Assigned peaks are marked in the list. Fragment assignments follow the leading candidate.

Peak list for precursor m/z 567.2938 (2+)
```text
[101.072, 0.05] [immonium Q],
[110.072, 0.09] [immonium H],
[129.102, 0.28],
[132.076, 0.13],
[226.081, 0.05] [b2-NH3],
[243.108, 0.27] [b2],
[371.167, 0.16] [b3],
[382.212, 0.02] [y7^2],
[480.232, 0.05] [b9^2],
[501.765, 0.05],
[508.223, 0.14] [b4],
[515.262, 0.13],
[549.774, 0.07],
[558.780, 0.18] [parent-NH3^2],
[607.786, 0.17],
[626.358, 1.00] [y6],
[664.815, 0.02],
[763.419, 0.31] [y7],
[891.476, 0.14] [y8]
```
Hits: {"NQQHPGLSPR": "90%"}
Modifications: none
Formula: C47H76N18O15
Calculated mass: 1132.5738 Da
Cleavages seen: 4 of 9
Taxon: Pseudomonas putida
Order not shown by the fragments: N1-Q2, P5-P9

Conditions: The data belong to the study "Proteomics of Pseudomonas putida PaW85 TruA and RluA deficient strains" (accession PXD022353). The sample analysed here came from Pseudomonas putida KT2440. Sample details: strain: PaW85 (KT2440 isogenic); material: whole cells; genotype: wild type; medium: M9 glucose + casamino acids; time: mid-log phase. Digest: trypsin. Acquisition was done on LTQ Orbitrap XL.